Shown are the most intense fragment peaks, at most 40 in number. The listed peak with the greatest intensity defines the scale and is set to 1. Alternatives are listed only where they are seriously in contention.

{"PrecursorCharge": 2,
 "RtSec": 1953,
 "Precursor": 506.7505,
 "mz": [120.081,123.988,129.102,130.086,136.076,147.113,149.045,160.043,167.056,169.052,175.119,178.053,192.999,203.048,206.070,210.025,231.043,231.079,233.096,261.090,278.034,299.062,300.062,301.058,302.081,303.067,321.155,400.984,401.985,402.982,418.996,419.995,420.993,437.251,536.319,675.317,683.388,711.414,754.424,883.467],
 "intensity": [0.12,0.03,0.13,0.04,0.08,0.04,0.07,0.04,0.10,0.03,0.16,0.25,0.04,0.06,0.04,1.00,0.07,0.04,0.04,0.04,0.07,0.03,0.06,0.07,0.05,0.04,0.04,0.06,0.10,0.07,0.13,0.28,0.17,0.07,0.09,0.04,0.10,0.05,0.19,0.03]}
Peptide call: M(+15.99)E(-18.01)AFVVYR
Posterior probability: 0.90
Mods: oxidation on M1 and dehydration on E2 | Formula: C47H69N11O12S | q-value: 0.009 | Neutral mass: 1011.486 Da | Residues the ladder does not order: M1-E2
Matched peaks:
754.424 y6+
175.119 y1+
120.081 Imm-F
683.388 y5+
536.319 y4+
136.076 Imm-Y
437.251 y3+
675.317 b6+
231.079 a2+
321.155 y2-NH3+

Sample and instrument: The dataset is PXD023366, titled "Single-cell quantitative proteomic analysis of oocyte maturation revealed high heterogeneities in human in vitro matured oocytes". The sample derives from Homo sapiens. Recorded for this sample: material: oocyte (single cell); time: metaphase II; treatment: in vivo maturation. Cleaved with trypsin. MS instrument: Q Exactive HF | fragmentation: HCD.